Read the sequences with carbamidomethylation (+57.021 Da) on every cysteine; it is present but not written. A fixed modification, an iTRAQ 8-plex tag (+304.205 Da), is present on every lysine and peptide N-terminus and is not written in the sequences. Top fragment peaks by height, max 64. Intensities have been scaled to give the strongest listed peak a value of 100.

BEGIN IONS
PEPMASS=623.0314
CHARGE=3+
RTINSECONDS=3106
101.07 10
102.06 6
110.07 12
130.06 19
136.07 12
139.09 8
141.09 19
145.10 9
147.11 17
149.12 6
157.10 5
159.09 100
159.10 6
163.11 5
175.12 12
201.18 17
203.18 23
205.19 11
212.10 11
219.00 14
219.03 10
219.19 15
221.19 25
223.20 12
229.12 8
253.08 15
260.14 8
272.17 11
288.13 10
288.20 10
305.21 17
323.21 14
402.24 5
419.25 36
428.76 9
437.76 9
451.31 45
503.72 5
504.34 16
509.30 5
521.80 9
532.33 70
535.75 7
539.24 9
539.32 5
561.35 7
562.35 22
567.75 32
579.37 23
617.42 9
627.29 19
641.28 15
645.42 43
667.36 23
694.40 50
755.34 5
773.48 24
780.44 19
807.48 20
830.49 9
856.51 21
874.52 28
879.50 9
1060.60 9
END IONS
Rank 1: NLIQTWIDQK (very strong)
Formula: C71[13C]14H139N21[15N]2O23
Monoisotopic mass: 1866.0825 Da
Error: -5.4 ppm
Explained intensity: 50%
Measured neutral mass: 1866.072 Da
Labelled peaks: 159.09: Imm-W, 532.33: b2, 694.40: y3, 451.31: y1, 645.42: b3, 419.25: b1, 874.52: b5, 773.48: b4, 579.37: y2, 562.35: y2-NH3, 856.51: b5-H2O, 807.48: y4, 504.34: a2, 288.13: internal TW, 101.07: Imm-Q, 617.42: a3, 1060.60: b6, 229.12: internal ID, 260.14: internal TW-CO

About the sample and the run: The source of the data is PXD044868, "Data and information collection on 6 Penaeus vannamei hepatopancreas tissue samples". The analysed material came from Penaeus vannamei. Sample conditions: material: hepatopancreas; treatment: white spot syndrome virus infection; time: 12 h post infection. Protease used: trypsin. Data were collected on Q Exactive HF.